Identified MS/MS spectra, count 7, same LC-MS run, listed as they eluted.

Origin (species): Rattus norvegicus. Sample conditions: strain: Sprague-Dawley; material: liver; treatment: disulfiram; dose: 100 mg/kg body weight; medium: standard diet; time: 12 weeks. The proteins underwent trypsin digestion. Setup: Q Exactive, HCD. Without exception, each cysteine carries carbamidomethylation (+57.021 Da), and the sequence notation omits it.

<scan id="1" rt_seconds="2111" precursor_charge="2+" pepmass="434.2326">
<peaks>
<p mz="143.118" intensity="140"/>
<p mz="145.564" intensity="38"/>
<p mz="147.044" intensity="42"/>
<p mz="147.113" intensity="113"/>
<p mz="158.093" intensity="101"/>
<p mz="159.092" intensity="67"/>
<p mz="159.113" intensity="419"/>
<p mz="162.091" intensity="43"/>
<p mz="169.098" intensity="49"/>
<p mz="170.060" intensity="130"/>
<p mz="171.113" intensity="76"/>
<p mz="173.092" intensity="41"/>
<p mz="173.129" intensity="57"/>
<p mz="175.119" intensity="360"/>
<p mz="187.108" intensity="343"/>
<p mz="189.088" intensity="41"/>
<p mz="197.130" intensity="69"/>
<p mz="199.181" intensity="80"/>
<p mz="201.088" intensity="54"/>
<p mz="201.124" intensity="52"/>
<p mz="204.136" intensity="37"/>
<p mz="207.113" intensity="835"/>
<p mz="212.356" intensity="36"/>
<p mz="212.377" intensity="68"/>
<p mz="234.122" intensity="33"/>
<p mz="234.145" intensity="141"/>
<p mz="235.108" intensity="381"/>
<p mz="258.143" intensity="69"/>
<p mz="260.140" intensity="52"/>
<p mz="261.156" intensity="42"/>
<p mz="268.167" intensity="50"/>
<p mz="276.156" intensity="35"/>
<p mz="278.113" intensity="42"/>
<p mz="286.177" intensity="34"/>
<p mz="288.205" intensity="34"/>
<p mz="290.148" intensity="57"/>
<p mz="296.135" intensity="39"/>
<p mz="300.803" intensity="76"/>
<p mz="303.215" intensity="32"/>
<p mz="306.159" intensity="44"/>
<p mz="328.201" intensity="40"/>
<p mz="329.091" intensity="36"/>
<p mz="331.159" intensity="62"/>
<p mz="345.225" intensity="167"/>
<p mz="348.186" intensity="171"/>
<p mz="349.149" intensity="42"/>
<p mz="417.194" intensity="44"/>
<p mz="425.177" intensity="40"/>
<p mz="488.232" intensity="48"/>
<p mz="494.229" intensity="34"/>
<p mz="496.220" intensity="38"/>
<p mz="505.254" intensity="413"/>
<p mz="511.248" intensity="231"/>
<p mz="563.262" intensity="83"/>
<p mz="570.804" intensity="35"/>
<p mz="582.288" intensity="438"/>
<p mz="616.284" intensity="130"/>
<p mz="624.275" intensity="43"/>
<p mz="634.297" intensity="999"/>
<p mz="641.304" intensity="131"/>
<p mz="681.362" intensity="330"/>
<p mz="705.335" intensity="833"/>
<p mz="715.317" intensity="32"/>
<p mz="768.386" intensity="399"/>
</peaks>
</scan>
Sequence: VSVAYNSK
Conf.: 99%
Calculated mass: 866.4498 Da | Precursor error: +1.0 ppm | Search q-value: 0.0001
Fragment assignments: {"y1+": 147.113, "y2+": 234.145, "y3+": 348.186, "y4+": 511.248, "y5+": 582.288, "y6+": 681.362, "y7+": 768.386, "b2+": 187.108, "b3+": 286.177, "y3-NH3+": 331.159, "y4-NH3+": 494.229, "b2-H2O+": 169.098, "b3-H2O+": 268.167, "a2+": 159.113, "int(SVA)": 258.143, "int(AYN)": 349.149}

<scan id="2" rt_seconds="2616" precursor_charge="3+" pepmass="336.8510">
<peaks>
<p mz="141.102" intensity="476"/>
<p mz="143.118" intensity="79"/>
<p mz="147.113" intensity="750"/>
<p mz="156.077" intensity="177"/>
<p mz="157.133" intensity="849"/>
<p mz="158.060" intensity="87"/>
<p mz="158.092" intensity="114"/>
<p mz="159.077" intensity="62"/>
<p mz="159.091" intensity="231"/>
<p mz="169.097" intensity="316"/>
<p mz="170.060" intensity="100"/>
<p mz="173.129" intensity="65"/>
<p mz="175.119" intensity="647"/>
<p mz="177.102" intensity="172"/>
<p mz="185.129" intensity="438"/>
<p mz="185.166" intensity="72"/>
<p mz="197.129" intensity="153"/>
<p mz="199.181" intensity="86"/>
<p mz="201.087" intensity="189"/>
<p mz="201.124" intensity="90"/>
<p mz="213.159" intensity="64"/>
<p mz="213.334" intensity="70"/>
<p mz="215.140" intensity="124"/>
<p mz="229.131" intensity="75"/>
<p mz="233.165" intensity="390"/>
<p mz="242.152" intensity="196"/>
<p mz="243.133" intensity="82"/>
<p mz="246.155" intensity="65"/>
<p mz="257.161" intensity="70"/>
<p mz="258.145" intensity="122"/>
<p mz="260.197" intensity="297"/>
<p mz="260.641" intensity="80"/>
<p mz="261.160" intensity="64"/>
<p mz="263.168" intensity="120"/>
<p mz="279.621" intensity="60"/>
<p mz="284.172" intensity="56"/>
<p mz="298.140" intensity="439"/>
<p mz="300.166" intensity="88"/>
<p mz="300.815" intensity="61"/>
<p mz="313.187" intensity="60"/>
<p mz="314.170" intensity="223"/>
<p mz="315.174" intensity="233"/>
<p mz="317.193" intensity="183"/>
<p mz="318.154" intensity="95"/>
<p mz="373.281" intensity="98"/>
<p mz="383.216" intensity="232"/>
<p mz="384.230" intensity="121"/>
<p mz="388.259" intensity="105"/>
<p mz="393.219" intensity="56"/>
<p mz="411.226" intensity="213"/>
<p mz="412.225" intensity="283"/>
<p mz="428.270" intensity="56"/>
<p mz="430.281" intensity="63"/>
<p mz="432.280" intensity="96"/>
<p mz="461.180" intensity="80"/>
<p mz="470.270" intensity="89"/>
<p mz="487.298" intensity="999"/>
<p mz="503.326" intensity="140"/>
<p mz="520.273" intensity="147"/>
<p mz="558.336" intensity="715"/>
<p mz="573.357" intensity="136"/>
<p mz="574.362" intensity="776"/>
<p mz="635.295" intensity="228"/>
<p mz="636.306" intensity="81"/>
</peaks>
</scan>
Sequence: LFLDHAHR
Conf.: 95%
Calculated mass: 1007.5301 Da | Precursor error: +1.1 ppm | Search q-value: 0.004
Fragment assignments: {"y1+": 175.119, "y3+": 383.216, "y4+": 520.273, "y4++": 260.641, "y5+": 635.295, "y5++": 318.154, "b2+": 261.160, "y1-NH3+": 158.092, "a2+": 233.165}

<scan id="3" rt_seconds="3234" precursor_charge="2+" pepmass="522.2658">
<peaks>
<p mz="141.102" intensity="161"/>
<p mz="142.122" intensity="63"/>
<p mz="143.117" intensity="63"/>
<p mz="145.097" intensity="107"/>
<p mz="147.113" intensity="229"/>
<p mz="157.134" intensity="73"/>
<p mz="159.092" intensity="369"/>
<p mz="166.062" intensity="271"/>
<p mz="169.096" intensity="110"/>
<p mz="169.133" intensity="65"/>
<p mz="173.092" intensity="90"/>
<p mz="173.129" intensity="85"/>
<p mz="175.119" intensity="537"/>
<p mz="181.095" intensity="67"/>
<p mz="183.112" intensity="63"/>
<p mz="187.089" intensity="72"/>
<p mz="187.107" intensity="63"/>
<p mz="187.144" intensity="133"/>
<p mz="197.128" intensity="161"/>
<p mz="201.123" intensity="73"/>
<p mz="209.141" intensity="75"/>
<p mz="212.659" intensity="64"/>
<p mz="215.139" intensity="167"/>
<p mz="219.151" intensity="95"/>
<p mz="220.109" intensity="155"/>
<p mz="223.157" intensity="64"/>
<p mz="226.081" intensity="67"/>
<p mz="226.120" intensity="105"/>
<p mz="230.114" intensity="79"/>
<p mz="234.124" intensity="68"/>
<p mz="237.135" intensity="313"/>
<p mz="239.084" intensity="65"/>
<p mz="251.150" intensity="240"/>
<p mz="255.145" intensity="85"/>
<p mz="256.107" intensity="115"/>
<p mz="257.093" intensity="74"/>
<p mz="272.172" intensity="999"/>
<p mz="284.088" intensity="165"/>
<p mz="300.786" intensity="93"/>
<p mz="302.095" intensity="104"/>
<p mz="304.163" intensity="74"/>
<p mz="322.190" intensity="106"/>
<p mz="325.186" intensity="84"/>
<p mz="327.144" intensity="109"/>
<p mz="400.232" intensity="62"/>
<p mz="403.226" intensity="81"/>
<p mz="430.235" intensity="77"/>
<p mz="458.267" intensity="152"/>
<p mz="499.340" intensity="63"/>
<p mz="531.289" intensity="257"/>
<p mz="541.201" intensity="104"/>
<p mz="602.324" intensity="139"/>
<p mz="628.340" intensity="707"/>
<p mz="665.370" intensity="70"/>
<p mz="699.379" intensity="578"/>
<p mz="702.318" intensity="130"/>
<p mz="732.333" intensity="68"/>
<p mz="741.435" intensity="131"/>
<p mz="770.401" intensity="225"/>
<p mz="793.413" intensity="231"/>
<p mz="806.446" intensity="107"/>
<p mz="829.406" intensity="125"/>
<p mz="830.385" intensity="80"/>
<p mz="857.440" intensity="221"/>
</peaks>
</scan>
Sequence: WSAPATASPR
Conf.: 99%
Calculated mass: 1042.5196 Da | Precursor error: -2.4 ppm | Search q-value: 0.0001
Fragment assignments: {"y1+": 175.119, "y2+": 272.172, "y4+": 430.235, "y5+": 531.289, "y6+": 602.324, "y7+": 699.379, "y9+": 857.440, "y2-NH3+": 255.145, "b2-H2O+": 256.107, "b3-H2O+": 327.144, "imm(W)": 159.092}

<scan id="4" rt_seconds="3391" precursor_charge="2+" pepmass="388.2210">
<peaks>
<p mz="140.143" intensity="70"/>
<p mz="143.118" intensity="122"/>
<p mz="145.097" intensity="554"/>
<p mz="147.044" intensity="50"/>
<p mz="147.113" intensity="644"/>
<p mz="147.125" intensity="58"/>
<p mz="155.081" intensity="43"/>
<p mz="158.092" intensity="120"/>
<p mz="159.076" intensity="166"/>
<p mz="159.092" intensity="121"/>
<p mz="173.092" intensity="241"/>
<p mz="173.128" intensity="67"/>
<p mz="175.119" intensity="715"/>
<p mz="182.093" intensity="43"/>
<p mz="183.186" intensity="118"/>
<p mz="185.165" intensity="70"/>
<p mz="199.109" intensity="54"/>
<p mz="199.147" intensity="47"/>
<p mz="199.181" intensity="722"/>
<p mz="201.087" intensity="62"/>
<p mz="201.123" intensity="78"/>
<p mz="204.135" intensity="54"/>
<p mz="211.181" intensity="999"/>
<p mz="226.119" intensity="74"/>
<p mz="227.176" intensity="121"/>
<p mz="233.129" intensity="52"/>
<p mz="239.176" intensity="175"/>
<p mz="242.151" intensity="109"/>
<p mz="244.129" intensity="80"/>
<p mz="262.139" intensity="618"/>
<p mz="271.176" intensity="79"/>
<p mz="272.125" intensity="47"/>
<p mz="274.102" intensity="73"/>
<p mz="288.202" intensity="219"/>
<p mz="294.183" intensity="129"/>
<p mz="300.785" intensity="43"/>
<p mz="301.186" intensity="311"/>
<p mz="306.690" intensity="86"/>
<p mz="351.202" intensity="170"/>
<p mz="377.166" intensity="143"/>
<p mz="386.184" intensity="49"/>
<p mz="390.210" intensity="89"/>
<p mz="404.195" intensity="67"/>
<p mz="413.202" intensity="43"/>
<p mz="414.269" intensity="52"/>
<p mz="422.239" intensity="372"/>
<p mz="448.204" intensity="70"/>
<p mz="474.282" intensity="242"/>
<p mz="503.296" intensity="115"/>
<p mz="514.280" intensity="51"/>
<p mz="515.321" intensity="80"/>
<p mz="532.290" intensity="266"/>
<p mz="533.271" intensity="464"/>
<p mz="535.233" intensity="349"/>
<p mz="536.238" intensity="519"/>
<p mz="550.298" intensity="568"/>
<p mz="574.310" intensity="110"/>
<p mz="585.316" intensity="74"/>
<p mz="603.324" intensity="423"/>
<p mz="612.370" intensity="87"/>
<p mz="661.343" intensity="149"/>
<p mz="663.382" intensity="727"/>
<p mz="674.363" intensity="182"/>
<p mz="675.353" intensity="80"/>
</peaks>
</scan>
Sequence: YPTLPGK
Conf.: 90%
Calculated mass: 774.4276 Da | Precursor error: -0.2 ppm | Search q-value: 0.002
Fragment assignments: {"y1+": 147.113, "y2+": 204.135, "y3+": 301.186, "y4+": 414.269, "y5+": 515.321, "y6+": 612.370, "y6++": 306.690, "a2+": 233.129}

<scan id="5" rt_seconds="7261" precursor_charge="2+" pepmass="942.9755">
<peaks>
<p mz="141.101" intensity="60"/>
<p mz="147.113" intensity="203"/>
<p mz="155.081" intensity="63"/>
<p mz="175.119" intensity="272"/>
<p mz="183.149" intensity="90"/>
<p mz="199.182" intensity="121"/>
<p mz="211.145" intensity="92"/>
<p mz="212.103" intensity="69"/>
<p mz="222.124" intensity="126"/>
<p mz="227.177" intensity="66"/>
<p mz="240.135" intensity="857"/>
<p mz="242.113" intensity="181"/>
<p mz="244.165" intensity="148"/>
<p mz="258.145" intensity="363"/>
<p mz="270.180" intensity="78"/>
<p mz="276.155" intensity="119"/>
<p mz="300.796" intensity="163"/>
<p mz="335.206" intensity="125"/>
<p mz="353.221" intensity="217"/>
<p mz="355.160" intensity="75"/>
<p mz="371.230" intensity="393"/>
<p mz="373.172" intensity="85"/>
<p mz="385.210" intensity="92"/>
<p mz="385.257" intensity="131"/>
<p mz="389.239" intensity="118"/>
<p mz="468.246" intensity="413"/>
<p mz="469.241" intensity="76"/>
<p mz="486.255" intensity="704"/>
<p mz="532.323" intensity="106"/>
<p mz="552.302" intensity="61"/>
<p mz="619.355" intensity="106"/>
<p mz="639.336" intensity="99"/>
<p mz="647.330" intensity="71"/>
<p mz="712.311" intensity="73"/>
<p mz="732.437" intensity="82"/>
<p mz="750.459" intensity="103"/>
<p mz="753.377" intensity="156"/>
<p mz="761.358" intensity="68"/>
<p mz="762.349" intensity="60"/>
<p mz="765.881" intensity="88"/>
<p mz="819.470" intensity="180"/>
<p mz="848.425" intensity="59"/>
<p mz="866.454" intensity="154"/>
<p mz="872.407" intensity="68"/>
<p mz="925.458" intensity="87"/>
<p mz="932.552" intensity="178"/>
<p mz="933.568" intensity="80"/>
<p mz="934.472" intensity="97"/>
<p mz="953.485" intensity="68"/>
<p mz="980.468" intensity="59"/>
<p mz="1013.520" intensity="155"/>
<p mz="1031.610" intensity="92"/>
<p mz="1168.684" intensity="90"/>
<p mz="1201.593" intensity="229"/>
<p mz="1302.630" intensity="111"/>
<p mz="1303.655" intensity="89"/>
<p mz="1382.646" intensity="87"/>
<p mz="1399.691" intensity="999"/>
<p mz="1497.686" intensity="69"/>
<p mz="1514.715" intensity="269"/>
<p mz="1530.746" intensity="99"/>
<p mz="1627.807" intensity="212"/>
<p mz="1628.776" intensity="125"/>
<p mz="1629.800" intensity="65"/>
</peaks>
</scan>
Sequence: EKLDPTGMFLNSYLEK
Conf.: 99%
Calculated mass: 1883.9339 Da | Precursor error: +1.3 ppm | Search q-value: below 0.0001
Fragment assignments: {"y1+": 147.113, "y2+": 276.155, "y3+": 389.239, "y4+": 552.302, "y5+": 639.336, "y6+": 753.377, "y7+": 866.454, "y8+": 1013.520, "y10+": 1201.593, "y11+": 1302.630, "y12+": 1399.691, "y13+": 1514.715, "y14+": 1627.807, "b2+": 258.145, "b3+": 371.230, "b4+": 486.255, "b8+": 872.407, "y13-NH3+": 1497.686, "b2-H2O+": 240.135, "b3-H2O+": 353.221, "b4-H2O+": 468.246, "prec-NH3++": 934.472}

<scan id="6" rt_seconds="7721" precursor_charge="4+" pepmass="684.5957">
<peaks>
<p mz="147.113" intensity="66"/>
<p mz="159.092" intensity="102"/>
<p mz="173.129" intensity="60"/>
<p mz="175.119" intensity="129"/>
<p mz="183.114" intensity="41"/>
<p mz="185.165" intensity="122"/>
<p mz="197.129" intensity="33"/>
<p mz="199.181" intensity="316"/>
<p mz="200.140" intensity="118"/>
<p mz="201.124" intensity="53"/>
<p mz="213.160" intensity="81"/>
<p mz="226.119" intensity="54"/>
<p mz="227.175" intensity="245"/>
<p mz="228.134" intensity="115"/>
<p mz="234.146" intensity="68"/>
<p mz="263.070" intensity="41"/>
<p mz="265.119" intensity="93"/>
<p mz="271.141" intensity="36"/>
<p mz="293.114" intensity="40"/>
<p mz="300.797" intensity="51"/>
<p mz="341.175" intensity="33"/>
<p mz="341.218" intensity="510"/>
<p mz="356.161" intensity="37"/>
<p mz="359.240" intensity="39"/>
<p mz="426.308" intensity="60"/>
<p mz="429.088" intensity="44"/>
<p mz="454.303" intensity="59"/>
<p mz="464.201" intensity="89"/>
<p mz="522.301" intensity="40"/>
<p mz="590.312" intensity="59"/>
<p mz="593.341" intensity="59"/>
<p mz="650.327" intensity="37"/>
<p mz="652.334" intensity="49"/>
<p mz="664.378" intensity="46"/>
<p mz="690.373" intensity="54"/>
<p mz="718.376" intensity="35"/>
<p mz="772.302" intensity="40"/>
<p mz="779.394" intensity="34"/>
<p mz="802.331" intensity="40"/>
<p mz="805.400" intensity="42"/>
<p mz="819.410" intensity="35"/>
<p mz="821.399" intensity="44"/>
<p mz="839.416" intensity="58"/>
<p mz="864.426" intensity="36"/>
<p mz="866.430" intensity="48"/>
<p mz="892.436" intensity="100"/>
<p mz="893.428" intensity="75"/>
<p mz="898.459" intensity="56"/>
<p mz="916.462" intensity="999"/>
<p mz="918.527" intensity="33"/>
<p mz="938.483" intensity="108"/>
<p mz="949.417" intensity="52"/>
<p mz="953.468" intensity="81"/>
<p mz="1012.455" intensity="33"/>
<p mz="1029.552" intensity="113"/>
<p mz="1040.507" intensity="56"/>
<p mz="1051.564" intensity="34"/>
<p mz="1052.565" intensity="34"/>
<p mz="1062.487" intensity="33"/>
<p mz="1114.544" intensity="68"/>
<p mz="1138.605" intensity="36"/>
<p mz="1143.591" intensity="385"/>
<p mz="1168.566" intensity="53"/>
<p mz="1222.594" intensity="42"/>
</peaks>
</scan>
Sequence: VPPETIDSVIVGNVM[Oxidation]QSSSDAAYLAR
Conf.: 90%
Calculated mass: 2734.3484 Da | Precursor error: +1.9 ppm | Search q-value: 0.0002
Fragment assignments: {"y1+": 175.119, "y3+": 359.240, "y4+": 522.301, "y5+": 593.341, "y6+": 664.378, "y7+": 779.394, "y8+": 866.430, "y9+": 953.468, "y10+": 1040.507, "y11+": 1168.566, "b2+": 197.129, "b8+": 839.416, "b9+": 938.483, "b10+": 1051.564, "b8-H2O+": 821.399, "b10+ iso1": 1052.565}
Another precursor seems to contribute: ILNLPELIDDSK, charge 2, m/z 685.38; its peaks: y1+ 147.113, b2+ 227.175, y2+ 234.146, b3+ 341.218, b4+ 454.303, y4+ 464.201, y7+ 819.410, y8+ 916.462, y9+ 1029.552, y10+ 1143.591

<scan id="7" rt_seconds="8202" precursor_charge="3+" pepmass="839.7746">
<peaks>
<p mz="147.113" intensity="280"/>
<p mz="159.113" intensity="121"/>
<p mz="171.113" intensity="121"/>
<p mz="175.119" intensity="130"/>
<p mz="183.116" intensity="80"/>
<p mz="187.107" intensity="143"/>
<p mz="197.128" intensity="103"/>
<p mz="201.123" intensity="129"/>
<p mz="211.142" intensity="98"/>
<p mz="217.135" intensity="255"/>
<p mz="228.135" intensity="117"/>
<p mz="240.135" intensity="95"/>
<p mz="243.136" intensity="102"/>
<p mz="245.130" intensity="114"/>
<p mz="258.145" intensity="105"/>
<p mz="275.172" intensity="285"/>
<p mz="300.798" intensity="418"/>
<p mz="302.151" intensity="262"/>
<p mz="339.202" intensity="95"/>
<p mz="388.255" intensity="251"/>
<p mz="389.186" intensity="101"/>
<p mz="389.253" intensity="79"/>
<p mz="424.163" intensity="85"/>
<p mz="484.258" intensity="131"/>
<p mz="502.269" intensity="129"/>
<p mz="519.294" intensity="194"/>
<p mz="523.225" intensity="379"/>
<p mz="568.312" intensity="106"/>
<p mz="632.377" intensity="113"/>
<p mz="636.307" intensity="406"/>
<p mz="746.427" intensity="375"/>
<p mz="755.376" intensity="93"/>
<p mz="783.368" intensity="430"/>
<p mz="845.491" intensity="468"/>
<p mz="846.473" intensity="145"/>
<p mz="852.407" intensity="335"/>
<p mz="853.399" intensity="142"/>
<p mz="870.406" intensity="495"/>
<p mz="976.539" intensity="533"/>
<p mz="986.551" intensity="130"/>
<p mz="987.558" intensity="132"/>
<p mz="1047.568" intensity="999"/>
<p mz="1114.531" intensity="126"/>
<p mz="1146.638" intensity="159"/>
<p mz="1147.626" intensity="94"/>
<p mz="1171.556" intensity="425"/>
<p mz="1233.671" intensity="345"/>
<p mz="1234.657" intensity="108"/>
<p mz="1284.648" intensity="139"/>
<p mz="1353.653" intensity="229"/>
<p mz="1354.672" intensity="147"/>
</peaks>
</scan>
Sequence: HDGNVIFSPFGLSVAMVNLMLGAK
Conf.: 99%
Calculated mass: 2516.2920 Da | Precursor error: +4.0 ppm | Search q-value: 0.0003
Fragment assignments: {"y1+": 147.113, "y3+": 275.172, "y4+": 388.255, "y5+": 519.294, "y6+": 632.377, "y7+": 746.427, "y8+": 845.491, "y9+": 976.539, "y10+": 1047.568, "y11+": 1146.638, "y12+": 1233.671, "b4+": 424.163, "b5+": 523.225, "b6+": 636.307, "b7+": 783.368, "b8+": 870.406, "b10+": 1114.531, "b11+": 1171.556, "b12+": 1284.648, "y2-NH3+": 201.123, "y3-NH3+": 258.145, "y5-NH3+": 502.269, "b8-H2O+": 852.407, "b8-NH3+": 853.399, "b13-H2O+": 1353.653, "int(SV-CO)": 159.113, "int(GL)": 171.113, "int(SV)": 187.107, "int(PF-CO)": 217.135, "int(NL)": 228.135, "int(PF)": 245.130, "int(PFG)": 302.151, "int(SVAM)": 389.186}